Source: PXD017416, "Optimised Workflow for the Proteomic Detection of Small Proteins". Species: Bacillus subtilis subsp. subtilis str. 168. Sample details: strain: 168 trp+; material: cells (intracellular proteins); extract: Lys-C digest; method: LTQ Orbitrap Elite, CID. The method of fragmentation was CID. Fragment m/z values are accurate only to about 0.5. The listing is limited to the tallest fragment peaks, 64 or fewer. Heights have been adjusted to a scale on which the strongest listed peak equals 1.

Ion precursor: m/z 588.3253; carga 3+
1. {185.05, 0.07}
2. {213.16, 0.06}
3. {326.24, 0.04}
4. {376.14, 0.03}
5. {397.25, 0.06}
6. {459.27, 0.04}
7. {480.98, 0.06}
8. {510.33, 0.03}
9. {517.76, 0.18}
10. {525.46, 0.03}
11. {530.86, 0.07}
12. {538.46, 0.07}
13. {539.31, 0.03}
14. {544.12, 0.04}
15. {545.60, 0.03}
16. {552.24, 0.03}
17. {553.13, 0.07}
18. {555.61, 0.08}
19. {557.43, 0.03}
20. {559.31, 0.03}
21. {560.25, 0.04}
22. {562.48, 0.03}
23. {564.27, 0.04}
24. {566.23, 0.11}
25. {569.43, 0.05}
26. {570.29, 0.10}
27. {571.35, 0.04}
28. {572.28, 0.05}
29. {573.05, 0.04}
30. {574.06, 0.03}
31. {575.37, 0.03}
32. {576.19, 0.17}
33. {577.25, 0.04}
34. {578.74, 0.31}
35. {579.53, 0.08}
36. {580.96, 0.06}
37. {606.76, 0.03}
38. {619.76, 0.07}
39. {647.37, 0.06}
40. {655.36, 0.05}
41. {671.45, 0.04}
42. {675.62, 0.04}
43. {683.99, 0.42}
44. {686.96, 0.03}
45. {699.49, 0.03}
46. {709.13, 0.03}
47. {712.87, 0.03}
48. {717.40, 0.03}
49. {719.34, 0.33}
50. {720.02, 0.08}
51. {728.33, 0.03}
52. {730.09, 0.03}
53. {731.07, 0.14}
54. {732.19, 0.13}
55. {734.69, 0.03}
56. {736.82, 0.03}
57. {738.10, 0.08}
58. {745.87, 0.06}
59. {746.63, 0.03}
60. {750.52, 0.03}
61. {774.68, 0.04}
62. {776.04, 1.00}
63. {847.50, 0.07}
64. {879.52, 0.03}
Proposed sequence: VIIAGAGGAAHLPGM[Carbamidomethyl]TAAK
P(correct): 0.45
Other candidates: VIIAGAGGAAH[Carbamidomethyl]LPGMTAAK, probability 0.25
Neutral mass: 1761.954 Da
Marked peaks under the best match: 655.36 y14 2+; 683.99 y15 2+ +G; 719.34 y16 2+ +A; 776.04 y17 2+ +I; 517.76 y17 3+; 555.61 y18 3+ +I; 213.16 b2 +VI; 326.24 b3 +I; 397.25 b4 +A; 525.46 b6 +GA